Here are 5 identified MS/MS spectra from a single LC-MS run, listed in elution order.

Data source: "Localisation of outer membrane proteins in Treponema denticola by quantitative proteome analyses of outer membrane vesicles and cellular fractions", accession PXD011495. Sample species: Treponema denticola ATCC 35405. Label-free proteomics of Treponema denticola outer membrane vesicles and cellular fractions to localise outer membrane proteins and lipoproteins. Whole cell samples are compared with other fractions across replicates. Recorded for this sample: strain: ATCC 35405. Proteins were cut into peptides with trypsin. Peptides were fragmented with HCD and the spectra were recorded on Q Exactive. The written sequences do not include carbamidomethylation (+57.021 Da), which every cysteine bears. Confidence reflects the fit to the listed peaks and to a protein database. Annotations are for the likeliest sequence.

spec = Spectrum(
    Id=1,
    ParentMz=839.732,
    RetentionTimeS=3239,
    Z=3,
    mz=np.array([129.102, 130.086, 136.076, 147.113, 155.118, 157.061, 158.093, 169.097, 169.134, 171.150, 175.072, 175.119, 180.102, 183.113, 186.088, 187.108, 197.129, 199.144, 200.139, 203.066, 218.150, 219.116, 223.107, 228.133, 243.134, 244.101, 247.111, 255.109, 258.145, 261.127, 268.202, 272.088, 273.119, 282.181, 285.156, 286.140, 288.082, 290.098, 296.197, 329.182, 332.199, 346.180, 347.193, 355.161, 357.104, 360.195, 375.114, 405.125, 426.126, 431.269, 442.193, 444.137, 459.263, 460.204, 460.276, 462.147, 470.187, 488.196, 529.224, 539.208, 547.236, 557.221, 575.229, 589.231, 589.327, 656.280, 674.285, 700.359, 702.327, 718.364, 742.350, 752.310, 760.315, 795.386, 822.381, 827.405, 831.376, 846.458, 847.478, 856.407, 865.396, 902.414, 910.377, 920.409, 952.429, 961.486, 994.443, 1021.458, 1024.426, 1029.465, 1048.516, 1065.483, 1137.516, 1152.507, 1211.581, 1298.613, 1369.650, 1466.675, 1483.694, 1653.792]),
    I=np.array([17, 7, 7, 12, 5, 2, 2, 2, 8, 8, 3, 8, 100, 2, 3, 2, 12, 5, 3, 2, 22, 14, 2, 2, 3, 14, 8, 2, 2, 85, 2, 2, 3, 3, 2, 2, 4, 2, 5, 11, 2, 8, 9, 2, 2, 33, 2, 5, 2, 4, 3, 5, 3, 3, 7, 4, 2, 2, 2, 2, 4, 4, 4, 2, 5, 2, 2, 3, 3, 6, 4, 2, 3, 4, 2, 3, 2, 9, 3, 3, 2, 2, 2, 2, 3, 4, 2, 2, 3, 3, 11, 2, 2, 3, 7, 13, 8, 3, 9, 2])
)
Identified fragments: y1-H2O at 129.10; y1-NH3 at 130.09; Y immonium at 136.08; y1 at 147.11; internal-SS-H2O at 157.06; internal-NA-CO at 158.09; internal-VS-H2O at 169.10; internal-VV-CO at 171.15; internal-SS at 175.07; internal-NA at 186.09; internal-VS at 187.11; b2-CH4SO at 197.13; internal-VV at 199.14; y2-H2O at 200.14; internal-SD at 203.07; y2 at 218.15; internal-M[+15.9949]V-CO at 219.12; internal-LN at 228.13; internal-EI at 243.13; internal-M[+15.9949]V at 247.11; internal-NAS-H2O at 255.11; internal-KE at 258.15; b2 at 261.13; internal-SSD-H2O at 272.09; internal-NAS at 273.12; internal-GLN at 285.16; internal-DGL at 286.14; internal-DDG at 288.08; internal-SSD at 290.10; b3-CH4SO at 296.20; y3-H2O at 329.18; a3 at 332.20; internal-M[+15.9949]VV at 346.18; y3 at 347.19; b3 at 360.20; internal-SDDG at 375.11; internal-SSDD at 405.13; a4 at 431.27; b4 at 459.26; internal-SDKE at 460.20; y4 at 460.28; y6 at 718.36; y13²⁺ at 742.35; y15²⁺ at 827.41; y7 at 846.46; b9-CH4SO at 856.41; b9 at 920.41; y8 at 961.49; y19²⁺ at 1029.47; y9 at 1048.52; y10 at 1211.58; y11 at 1298.61; y12 at 1369.65; y13-NH3 at 1466.68; y13 at 1483.69; y15 at 1653.79
Candidate: IM[+15.9949]VVSSDDGLNASYSDKEEIEAK selected as M+1 (very strong, 99%)

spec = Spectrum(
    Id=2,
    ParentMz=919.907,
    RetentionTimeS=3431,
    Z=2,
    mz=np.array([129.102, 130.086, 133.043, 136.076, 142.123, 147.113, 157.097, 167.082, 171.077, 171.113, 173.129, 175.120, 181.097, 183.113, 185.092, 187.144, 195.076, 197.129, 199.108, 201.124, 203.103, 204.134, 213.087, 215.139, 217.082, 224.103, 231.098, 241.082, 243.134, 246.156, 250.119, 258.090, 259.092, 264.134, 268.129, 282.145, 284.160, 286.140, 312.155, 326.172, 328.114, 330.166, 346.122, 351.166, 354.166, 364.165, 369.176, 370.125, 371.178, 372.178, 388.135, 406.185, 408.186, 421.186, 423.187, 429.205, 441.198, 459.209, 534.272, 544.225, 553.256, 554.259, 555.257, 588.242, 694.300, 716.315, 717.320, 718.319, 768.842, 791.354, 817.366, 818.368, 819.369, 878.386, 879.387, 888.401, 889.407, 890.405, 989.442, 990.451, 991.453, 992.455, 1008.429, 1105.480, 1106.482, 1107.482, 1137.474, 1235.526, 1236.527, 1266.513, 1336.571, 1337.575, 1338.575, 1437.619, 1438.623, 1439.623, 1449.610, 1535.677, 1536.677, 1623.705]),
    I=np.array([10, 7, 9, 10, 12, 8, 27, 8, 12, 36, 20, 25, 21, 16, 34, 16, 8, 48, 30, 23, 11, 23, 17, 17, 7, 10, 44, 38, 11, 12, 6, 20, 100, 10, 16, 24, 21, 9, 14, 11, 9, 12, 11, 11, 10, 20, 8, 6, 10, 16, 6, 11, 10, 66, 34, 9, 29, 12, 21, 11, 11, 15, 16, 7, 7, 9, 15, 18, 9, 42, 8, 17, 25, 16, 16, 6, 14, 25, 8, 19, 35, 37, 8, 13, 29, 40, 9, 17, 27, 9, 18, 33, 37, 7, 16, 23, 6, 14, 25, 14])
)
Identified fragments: y1-H2O at 129.10; y1-NH3 at 130.09; C(cam) immonium at 133.04; y1 at 147.11; y2 at 204.13; a2 at 231.10; b2-H2O at 241.08; b2 at 259.09; internal-EIS-H2O at 312.16; internal-EES-H2O at 328.11; internal-EIS at 330.17; internal-EES at 346.12; b3-H2O at 354.17; y3 at 364.17; internal-EEE-H2O at 370.13; b3 at 372.18; internal-EEE at 388.14; y4 at 421.19; b4-H2O at 441.20; b4 at 459.21; y5 at 534.27; y6 at 694.30; y7 at 791.35; y8 at 878.39; y8+i at 879.39
Candidate: EEISLEEESPCIGCGK selected as M+2 (very strong, 99%)

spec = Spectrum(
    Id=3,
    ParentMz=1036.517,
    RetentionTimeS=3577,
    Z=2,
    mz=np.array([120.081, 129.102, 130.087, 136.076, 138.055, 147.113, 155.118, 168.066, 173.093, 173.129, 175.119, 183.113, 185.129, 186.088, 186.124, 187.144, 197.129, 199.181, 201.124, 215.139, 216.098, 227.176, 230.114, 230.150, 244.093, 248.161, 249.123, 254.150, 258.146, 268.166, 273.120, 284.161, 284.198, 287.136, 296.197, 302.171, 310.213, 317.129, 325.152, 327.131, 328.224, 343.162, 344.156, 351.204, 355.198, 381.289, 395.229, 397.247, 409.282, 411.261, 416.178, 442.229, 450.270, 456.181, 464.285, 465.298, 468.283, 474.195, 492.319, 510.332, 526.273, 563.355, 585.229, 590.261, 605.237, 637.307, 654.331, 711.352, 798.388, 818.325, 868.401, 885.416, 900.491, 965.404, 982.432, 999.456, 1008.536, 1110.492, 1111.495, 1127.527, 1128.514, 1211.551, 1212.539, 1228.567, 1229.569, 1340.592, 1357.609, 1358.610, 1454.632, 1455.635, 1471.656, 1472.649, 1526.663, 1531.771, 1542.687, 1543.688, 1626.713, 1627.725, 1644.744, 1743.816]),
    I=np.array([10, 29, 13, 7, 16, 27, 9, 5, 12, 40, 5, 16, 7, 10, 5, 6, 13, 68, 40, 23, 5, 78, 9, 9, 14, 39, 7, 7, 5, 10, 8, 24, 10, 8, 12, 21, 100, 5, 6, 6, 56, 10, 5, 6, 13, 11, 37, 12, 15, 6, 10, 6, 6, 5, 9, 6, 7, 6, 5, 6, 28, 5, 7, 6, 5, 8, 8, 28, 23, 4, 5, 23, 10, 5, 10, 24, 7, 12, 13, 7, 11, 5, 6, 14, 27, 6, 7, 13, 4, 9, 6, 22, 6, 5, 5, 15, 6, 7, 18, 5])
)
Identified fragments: F immonium at 120.08; y1-H2O at 129.10; y1-NH3 at 130.09; y1 at 147.11; internal-TA at 173.09; internal-TV-CO at 173.13; internal-TV-H2O at 183.11; internal-AN at 186.09; internal-LT-CO at 187.14; internal-LT-H2O at 197.13; a2 at 199.18; internal-TV at 201.12; internal-LT at 215.14; internal-NE-CO at 216.10; b2 at 227.18; internal-TQ at 230.11; y2-H2O at 230.15; internal-NE at 244.09; y2 at 248.16; internal-FT at 249.12; internal-SGQ at 273.12; internal-TVT-H2O at 284.16; internal-TAN at 287.14; internal-TVT at 302.17; b3-H2O at 310.21; internal-GQM at 317.13; b3 at 328.22; internal-TQN at 344.16; y3 at 395.23; b4-H2O at 409.28; internal-TANE at 416.18; b5-H2O at 510.33; y4 at 526.27; y5-NH3 at 637.31; y5 at 654.33; y6 at 711.35; y7 at 798.39; y8 at 885.42; y9-NH3 at 982.43; y9 at 999.46; y10-NH3 at 1110.49; y10-NH3+i at 1111.50; y10 at 1127.53; y11 at 1228.57; y11+i at 1229.57; y12-NH3 at 1340.59; y12 at 1357.61; y12+i at 1358.61; y13-NH3 at 1454.63; y13-NH3+i at 1455.64; y13 at 1471.66; y13+i at 1472.65; y14 at 1542.69; y14+i at 1543.69; y15-NH3 at 1626.71; y15-NH3+i at 1627.73
Candidate: LLTVTANETQNSSGQMFTK selected as M+2 (strong, 95%)

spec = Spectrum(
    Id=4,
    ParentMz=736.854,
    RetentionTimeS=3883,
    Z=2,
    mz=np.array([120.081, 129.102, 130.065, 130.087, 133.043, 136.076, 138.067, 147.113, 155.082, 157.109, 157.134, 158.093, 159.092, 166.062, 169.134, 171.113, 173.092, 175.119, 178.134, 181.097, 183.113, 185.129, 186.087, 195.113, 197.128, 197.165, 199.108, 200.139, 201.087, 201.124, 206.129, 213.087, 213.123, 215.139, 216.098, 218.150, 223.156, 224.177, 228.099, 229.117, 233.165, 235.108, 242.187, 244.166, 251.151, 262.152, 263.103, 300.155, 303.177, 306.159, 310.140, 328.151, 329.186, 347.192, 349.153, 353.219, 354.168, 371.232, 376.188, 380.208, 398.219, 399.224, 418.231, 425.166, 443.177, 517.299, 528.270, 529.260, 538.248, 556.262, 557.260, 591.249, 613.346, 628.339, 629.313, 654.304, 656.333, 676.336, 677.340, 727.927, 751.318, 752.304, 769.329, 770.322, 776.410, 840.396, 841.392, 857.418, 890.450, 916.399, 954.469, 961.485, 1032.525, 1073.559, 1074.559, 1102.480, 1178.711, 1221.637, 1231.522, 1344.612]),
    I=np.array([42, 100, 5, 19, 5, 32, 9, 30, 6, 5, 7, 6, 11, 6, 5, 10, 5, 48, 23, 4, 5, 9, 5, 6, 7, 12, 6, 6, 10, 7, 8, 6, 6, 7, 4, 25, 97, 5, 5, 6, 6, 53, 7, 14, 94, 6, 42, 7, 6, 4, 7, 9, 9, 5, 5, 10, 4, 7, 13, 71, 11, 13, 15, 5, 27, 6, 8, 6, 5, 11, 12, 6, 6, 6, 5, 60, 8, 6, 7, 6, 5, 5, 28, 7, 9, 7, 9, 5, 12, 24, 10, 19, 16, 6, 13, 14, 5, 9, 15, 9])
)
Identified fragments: F immonium at 120.08; Y immonium at 136.08; y1-H2O at 157.11; y1-NH3 at 158.09; W immonium at 159.09; y1 at 175.12; b2-H2O at 224.18; b2 at 242.19; y2 at 306.16; internal-GQY at 349.15; b3-H2O at 353.22; b3 at 371.23; y5 at 654.30; y6-NH3 at 752.30; y6 at 769.33; y7 at 916.40; y8 at 1102.48; y9 at 1231.52; y10 at 1344.61
Candidate: KLEWFN[+0.9840]GQYMR (very strong, 99%)

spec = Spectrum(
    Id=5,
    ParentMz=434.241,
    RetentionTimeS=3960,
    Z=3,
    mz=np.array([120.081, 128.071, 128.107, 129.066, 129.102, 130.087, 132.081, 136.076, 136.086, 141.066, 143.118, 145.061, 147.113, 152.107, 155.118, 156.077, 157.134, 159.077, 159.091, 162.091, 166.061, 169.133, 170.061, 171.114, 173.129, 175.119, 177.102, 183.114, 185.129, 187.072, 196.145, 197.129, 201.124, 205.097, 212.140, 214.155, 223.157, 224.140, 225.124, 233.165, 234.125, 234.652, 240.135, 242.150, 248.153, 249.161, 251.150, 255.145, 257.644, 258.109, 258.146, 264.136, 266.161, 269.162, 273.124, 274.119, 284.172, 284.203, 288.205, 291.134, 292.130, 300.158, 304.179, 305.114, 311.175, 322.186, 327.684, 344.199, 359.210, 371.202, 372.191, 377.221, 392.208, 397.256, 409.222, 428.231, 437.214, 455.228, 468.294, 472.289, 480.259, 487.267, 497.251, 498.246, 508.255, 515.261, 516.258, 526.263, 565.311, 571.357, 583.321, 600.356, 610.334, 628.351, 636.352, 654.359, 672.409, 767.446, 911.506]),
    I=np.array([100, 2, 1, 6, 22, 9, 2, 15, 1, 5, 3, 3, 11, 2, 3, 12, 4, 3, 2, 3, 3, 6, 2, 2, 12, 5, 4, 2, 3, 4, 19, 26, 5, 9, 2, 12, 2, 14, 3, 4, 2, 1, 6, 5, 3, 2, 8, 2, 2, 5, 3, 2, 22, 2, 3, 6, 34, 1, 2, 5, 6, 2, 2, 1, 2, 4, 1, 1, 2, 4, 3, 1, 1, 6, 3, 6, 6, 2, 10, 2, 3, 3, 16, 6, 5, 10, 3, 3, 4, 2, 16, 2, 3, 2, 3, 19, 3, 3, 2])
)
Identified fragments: F immonium at 120.08; y1-H2O at 129.10; y1-NH3 at 130.09; internal-GS at 145.06; y1 at 147.11; internal-LA-CO at 157.13; internal-AD-CO at 159.08; internal-SL-CO at 173.13; internal-FG-CO at 177.10; internal-SL-H2O at 183.11; internal-LA at 185.13; internal-AD at 187.07; internal-SL at 201.12; internal-FG at 205.10; a2 at 214.16; internal-IH-CO at 223.16; b2-H2O at 224.14; b2-NH3 at 225.12; y4²⁺ at 234.65; internal-GSL-H2O at 240.14; b2 at 242.15; internal-IH at 251.15; internal-ADA at 258.11; internal-GSL at 258.15; y2-H2O at 266.16; internal-FGS-H2O at 274.12; y2 at 284.17; internal-FGS at 292.13; internal-LAD at 300.16; internal-AIH at 322.19; y6²⁺ at 327.68; b3-NH3 at 372.19; y3 at 397.26; p-NH3³⁺ at 428.23; internal-DAIH at 437.21; y4 at 468.29; b5-H2O at 515.26; y5-H2O at 565.31; y5 at 583.32; b6-H2O at 628.35; y6-H2O at 636.35; y6 at 654.36; y7 at 767.45; y9 at 911.51
Candidate: QLFGSLADAIHK selected as M+1 (very strong, 99%)